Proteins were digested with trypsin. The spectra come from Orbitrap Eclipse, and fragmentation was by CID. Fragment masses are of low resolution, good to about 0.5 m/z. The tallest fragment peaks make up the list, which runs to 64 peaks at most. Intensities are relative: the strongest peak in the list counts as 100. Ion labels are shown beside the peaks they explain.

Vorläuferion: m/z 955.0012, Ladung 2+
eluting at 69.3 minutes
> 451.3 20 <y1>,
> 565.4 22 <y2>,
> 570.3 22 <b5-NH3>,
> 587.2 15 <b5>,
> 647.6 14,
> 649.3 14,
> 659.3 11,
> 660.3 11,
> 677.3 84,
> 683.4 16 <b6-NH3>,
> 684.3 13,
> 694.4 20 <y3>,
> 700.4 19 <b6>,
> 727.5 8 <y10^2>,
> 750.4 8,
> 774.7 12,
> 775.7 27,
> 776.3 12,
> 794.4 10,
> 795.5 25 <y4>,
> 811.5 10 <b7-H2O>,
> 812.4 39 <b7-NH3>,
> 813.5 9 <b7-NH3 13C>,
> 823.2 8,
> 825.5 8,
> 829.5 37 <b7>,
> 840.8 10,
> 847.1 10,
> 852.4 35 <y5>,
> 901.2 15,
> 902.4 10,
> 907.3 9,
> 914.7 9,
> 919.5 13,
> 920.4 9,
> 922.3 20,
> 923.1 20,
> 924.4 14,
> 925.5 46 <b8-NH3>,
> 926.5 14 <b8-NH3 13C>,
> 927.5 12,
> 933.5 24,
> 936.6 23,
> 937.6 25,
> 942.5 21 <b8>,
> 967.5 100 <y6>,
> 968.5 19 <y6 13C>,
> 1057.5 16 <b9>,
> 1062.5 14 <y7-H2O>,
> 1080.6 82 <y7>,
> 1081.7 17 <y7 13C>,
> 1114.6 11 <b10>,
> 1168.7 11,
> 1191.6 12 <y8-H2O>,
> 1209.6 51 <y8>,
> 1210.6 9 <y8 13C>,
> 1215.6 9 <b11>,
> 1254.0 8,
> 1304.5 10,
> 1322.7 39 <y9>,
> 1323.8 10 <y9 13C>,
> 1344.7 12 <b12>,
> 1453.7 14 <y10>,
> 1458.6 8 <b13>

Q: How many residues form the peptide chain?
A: Residues: 14.

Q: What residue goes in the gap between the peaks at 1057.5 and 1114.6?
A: Gap 57.1: glycine (G), residue mass 57.0.

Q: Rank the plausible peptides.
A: LDNLMLELDGTENK[TMTpro]
Probability: 99%

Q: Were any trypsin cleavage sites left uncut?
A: The peptide contains none.

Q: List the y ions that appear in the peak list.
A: y1, y2, y3, y4, y5, y6, y7, y8, y9 and y10.

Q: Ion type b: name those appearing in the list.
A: b5, b6, b7, b8, b9, b10, b11, b12 and b13.